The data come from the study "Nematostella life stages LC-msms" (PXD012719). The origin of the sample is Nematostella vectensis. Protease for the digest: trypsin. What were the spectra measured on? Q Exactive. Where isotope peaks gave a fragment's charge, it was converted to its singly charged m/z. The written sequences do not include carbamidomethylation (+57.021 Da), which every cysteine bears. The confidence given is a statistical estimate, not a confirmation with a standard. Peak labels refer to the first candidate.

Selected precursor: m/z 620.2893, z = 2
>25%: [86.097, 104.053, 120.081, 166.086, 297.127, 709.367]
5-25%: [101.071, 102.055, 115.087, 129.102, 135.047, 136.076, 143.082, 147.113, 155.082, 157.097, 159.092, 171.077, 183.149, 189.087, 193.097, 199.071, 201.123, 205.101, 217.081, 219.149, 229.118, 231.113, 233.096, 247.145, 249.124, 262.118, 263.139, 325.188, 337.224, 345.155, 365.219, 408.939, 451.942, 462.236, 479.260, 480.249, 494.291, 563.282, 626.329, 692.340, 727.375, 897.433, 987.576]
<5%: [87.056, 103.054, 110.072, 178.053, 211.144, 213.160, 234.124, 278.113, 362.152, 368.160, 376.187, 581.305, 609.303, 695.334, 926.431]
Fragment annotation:
- y1+, 166.086
- y2+, 297.127
- y8+, 926.431
- b2+, 217.081
- b7+, 695.334
- b2-H2O+, 199.071
- b6-H2O+, 563.282
- a1+, 102.055
- a2+, 189.087
- int PG, 155.082
- int PI-CO, 183.149
- int TM-CO, 205.101
- int PI, 211.144
- int FT-H2O, 231.113
- int TM, 233.096
- int NF-CO, 234.124
- int FT, 249.124
- int NF, 262.118
- int PIN, 325.188
- int PGPI, 365.219
- int PGPIN, 479.260
- int PGPINF, 626.329
- L/I immonium, 86.097
- N immonium, 87.056
- M immonium, 104.053
- F immonium, 120.081
Best candidate: ESPGPINFTMF, 99%
Mods: none
Chemical formula: C57H82N12O17S
Monoisotopic mass: 1238.5642 Da
Taxon: Nematostella vectensis
Cleavage: one end was not made by the enzyme